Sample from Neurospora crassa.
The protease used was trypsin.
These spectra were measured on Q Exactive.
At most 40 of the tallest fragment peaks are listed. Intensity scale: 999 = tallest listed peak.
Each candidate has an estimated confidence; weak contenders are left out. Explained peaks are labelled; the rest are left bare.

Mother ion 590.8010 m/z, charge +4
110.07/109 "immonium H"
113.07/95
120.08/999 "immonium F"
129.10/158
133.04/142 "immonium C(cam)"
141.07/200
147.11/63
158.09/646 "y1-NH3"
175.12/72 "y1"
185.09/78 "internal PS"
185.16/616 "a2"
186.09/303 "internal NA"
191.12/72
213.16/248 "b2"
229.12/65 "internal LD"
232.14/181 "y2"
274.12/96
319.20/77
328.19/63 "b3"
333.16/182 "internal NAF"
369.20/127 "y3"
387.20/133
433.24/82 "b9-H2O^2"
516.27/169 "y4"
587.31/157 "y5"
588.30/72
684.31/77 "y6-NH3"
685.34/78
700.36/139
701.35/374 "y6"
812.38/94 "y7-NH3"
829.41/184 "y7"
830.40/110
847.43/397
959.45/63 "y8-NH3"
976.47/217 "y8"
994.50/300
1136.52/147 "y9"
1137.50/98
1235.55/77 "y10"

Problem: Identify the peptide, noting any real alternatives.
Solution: VLDPSGSKVEIVC[Carbamidomethyl]FQNAFHGR
Confidence: 0.99
Lower-ranked matches: -

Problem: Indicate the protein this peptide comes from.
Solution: Acetylornithine aminotransferase, mitochondrial (arg-8, Q9P3I3), residues 179 to 199.

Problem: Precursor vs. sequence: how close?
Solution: Theoretical m/z 590.8009; mass error +0.3 ppm.

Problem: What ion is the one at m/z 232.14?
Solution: The ion at m/z 232.14 is y2, corresponding to the last 2 residues (GR), charge 1+.